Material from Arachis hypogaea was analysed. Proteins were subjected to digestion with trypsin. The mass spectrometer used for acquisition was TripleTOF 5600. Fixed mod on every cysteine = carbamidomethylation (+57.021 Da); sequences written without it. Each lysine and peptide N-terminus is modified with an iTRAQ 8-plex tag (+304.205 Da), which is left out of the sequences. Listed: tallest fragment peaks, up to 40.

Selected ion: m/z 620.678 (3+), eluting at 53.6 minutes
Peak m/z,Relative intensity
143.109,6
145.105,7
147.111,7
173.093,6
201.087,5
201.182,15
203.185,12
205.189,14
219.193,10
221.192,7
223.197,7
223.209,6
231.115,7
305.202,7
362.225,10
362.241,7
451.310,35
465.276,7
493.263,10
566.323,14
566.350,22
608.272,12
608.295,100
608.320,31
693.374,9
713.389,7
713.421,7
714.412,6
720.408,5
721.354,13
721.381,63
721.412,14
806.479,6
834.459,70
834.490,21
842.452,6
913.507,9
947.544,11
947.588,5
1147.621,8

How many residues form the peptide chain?
A total of 11 residues.

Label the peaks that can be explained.
451.31 → y1 +K
566.35 → y2 +D
713.42 → y3 +F
842.45 → y4 +E
913.51 → y5 +A
362.24 → b1 +G
493.26 → b2 +M
608.30 → b3 +D
721.38 → b4 +L
834.46 → b5 +L
947.54 → b6 +L
1147.62 → b8 +AE
465.28 → a2
201.09 → internal AE

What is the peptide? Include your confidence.
GMDLLLAEFDK [0.99]

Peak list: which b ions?
b1, b2, b3, b4, b5, b6 and b8.

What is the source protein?
ATP synthase 24 kDa subunit, mitochondrial (Ahy_A03g011981, A0A445DS79), residues 166 to 176; it is shared, with other genes numbering 1.

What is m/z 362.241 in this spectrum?
m/z 362.241: b1, the first residue (G), charge 1+.

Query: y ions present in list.
y1, y2, y3, y4 and y5.